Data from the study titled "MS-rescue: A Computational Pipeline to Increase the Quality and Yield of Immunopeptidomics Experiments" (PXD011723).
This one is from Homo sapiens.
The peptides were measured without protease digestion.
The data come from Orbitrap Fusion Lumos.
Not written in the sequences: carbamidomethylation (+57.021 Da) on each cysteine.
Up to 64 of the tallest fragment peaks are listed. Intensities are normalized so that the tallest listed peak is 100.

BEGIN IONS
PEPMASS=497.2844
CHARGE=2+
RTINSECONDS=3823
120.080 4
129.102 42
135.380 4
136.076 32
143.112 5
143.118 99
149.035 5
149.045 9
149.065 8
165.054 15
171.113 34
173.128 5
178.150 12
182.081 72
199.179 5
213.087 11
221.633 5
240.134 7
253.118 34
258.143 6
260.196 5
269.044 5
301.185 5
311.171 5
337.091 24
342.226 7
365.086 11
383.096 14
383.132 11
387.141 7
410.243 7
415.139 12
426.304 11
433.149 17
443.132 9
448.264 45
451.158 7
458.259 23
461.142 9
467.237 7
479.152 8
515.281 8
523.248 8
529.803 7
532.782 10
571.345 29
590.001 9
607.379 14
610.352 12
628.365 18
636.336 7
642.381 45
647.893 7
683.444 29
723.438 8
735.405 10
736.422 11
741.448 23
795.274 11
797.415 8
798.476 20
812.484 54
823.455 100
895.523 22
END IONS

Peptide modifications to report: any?
No.

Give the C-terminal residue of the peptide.
Y, that is, tyrosine.

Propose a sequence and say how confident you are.
GLSEKLLAY, 0.99

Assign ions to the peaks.
imm(Y) = 136.076; a2 = 143.118; b2 = 171.113; y1 = 182.081; b3-H2O = 240.134; y2 = 253.118; b3 = 258.143; internal KLLA = 426.304; internal LSEK = 458.259; b5 = 515.281; y5 = 607.379; b6-H2O = 610.352; b6 = 628.365; b7-H2O = 723.438; y6 = 736.422; b7 = 741.448; b8 = 812.484; y7 = 823.455
Probably co-isolated: VPDPNVIKL (2+, m/z 497.80): y2 = 260.196; b5 = 523.248; y6 = 683.444; b7 = 735.405; y8 = 895.523